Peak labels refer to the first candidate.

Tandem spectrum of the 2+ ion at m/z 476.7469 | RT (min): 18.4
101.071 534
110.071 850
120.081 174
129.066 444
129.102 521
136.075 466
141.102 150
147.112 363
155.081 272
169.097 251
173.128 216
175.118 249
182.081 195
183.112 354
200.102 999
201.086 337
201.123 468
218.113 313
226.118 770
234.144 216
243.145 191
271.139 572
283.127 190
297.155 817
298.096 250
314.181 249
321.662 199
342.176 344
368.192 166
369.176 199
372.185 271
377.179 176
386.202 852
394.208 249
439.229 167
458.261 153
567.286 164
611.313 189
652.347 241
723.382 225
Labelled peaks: a2 at 101.071 | b2 at 129.066 | b3 at 200.102 | y2-NH3 at 201.086 | y2 at 218.113 | a4 at 243.145 | b4 at 271.139 | internal-APQ at 297.155 | a5 at 314.181 | b5 at 342.176 | y4-H2O at 368.192 | y4-NH3 at 369.176 | y4 at 386.202 | internal-APQP at 394.208 | b6 at 439.229 | b7 at 567.286 | y6 at 611.313
Candidates, best first:
1. GAAAAPQPAQA: 0.99
Mass error: +1.9 ppm
Matched intensity: 48%
Backbone bonds with an ion: 7 of 10
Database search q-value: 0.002
Order not shown by the fragments: G1-A2, P8-A9, Q10-A11

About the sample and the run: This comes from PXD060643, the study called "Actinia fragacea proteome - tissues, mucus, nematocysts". Taxonomy: Actinia fragacea. Proteins were digested with trypsin. Acquisition was done on Q Exactive HF.